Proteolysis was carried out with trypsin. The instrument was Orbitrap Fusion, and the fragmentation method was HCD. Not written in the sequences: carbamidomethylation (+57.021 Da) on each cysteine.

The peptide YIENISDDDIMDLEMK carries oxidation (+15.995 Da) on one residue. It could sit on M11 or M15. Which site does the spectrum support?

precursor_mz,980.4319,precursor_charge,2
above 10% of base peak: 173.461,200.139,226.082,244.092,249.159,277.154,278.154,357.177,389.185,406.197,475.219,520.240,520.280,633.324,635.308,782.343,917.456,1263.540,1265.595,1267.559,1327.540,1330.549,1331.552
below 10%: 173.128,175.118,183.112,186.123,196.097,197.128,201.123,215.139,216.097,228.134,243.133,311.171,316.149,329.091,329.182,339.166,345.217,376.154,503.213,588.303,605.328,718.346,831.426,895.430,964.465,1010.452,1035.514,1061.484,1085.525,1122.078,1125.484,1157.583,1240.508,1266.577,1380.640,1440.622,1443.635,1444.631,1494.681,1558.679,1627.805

Modification at M11 explains y2 at 278.154, y4 at 520.280 and y5 at 635.308; modification at M15 does not. M11 bears the modification, and the peptide is YIENISDDDIM[Oxidation]DLEMK.

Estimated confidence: confident, 99%
Labelled peaks: a2 = 249.16, b2 = 277.15, y11 = 1327.54, int(EN) = 244.09, b4 = 520.24, int(IEN) = 357.18, y11-CH4SO = 1263.54, b3 = 406.20, y2 = 278.15, int(EN-H2O) = 226.08, y4 = 520.28, int(NI-CO) = 200.14, y6 = 782.34, y5 = 635.31, y3-H2O = 389.19, b5 = 633.32, int(NI) = 228.13, int(IE) = 243.13, int(IE-CO) = 215.14, y10 = 1240.51, int(IS) = 201.12, y7 = 895.43, b4-NH3 = 503.21, int(IEN-H2O) = 339.17, int(EN-CO) = 216.10, y9 = 1125.48, y12 = 1440.62, y7-CH4SO = 831.43, y6-CH4SO = 718.35, int(IS-H2O) = 183.11, int(DIM[Oxidation]) = 376.15, y8 = 1010.45, a5 = 605.33, y9-CH4SO = 1061.48, int(ISD) = 316.15, int(IS-CO) = 173.13